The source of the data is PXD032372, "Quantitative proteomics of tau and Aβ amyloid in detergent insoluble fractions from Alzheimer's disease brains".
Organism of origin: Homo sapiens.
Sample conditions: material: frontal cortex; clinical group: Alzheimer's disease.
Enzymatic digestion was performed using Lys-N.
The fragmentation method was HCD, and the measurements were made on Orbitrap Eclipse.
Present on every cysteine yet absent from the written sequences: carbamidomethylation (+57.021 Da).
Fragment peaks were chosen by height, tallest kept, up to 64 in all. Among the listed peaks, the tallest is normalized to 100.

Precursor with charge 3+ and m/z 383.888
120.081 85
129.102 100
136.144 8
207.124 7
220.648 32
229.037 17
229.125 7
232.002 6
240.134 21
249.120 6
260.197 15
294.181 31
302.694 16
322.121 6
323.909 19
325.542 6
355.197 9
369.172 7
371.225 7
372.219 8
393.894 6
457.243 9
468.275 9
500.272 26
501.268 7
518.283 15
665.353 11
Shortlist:
  KKDLFEEKI - possible
  KKDIFEEKI - possible
The I/L forms fit the peaks equally well.
Observed mass: 1148.642 Da
Identified fragments for the leading candidate: y2 (260.197); y4 (518.283); y5 (665.353); b2^2 (129.102); b3 (372.219); y3-H2O (371.225); y4-H2O (500.272); b3-NH3 (355.197); b4-NH3 (468.275); b8-NH3^2 (501.268); F immonium (120.081)